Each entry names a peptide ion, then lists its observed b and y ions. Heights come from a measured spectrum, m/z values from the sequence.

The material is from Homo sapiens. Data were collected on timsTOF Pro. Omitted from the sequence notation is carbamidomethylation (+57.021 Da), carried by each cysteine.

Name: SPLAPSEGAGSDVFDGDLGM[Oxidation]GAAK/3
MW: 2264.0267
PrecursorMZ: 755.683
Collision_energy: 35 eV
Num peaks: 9
218.150 67 y2
289.187 65 y3
656.298 55 y13++
663.349 59 y7
728.325 61 y15++
984.436 64 y21++
1069.480 100 b12
1089.505 42 y23++
1196.562 43 y12

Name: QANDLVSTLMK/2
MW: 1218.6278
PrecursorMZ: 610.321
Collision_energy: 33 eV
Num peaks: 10
278.153 5 y2
391.237 44 y3
492.285 41 y4
542.257 32 b5
579.317 100 y5
678.385 77 y6
791.470 53 y7
906.496 38 y8
1020.539 39 y9
1091.577 33 y10

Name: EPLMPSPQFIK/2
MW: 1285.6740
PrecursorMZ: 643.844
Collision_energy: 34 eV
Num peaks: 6
340.187 89 b3
632.377 100 y5
816.461 68 y7
880.423 38 b8
947.502 14 y8
1060.586 27 y9

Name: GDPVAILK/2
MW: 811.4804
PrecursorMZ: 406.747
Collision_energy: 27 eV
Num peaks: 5
260.197 34 y2
373.281 16 y3
444.318 100 y4
543.386 87 y5
640.439 99 y6

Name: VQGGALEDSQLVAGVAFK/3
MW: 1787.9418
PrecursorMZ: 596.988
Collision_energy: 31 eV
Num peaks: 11
521.308 81 y5
526.298 40 b6
592.345 100 y6
655.341 53 b7
691.414 52 y7
770.368 52 b8
804.498 41 y8
857.400 17 b9
985.458 30 b10
1019.588 35 y10
1098.543 35 b11

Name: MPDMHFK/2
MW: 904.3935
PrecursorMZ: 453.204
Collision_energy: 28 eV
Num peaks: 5
344.127 58 b3
431.240 71 y3
562.281 46 y4
677.308 55 y5
774.360 100 y6

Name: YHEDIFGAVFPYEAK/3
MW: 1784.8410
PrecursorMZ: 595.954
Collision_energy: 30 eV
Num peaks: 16
301.130 52 b2
347.193 55 y3
491.256 61 y9++
510.256 61 y4
545.199 37 b4
590.277 25 b10++
607.309 100 y5
658.283 44 b5
754.377 71 y6
805.352 39 b6
853.445 32 y7
862.373 66 b7
933.410 81 b8
981.504 29 y9
1032.479 71 b9
1276.600 53 b11